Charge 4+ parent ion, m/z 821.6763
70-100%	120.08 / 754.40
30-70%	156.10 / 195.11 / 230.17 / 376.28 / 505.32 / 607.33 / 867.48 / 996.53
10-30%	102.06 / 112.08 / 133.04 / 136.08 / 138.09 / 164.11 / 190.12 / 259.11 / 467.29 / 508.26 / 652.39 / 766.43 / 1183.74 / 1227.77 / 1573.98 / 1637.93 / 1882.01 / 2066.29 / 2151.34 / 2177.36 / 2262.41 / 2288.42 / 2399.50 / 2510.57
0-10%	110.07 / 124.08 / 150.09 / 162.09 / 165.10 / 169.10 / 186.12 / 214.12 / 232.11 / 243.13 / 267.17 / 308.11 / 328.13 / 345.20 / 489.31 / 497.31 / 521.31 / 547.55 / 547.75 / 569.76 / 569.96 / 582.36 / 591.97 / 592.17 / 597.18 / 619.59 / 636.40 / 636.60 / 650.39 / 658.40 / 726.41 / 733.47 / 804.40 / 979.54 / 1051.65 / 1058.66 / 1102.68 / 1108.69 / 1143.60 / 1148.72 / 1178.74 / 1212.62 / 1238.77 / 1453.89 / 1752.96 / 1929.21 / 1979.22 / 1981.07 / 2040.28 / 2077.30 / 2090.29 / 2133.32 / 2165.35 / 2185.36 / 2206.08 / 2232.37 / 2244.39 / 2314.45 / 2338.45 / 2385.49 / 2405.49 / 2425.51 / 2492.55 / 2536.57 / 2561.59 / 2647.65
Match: (+229.16)-DYVFIEFC(+57.02)VEDSK(+229.16)DVNVNFEK(+229.16)
Probability: 0.99
PTMs: a TMT 6/10/11-plex tag on the N-terminus, carbamidomethylation on C8, a TMT 6/10/11-plex tag on K13 and a TMT 6/10/11-plex tag on K21 | Theoretical neutral mass: 3282.6727 Da | Matched intensity: 46% | Cleavages seen: 17 of 20 | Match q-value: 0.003 | Protein: Prostaglandin E synthase 3 (PTGES3, Q15185) | Species: Homo sapiens | Neutral mass: 3282.676 Da
Annotation:
* 102.06 = imm. E
* 120.08 = imm. F
* 133.04 = imm. C(cam)
* 136.08 = imm. Y
* 230.17 = tag ion
* 345.20 = b1
* 376.28 = y1
* 505.32 = y2
* 508.26 = b2
* 607.33 = b3
* 652.39 = y3
* 726.41 = a4
* 754.40 = b4
* 766.43 = y4
* 867.48 = b5
* 979.54 = y6
* 996.53 = b6
* 1143.60 = b7
* 1637.93 = y10
* 1752.96 = y11
* 1882.01 = y12
* 1981.07 = y13
* 2206.08 = b14

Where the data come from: Material from Homo sapiens was analysed. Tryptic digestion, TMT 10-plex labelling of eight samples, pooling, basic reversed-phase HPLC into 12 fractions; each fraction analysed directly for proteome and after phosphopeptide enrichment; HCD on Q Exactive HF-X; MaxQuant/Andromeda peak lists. Sample conditions: strain: iPSC line with NKX2-1 GFP and SFTPC tdTomato reporters; material: iPSC-derived alveolar epithelial type 2 cells; genotype: doxycycline-inducible KRAS G12D in AAVS1; extract: phosphopeptide enrichment; tmt mix: doxycycline vs vehicle. The proteins were cleaved with trypsin. The peptides were measured on Q Exactive HF-X. Fragment m/z values are singly charged equivalents where a charge could be assigned, and as recorded otherwise.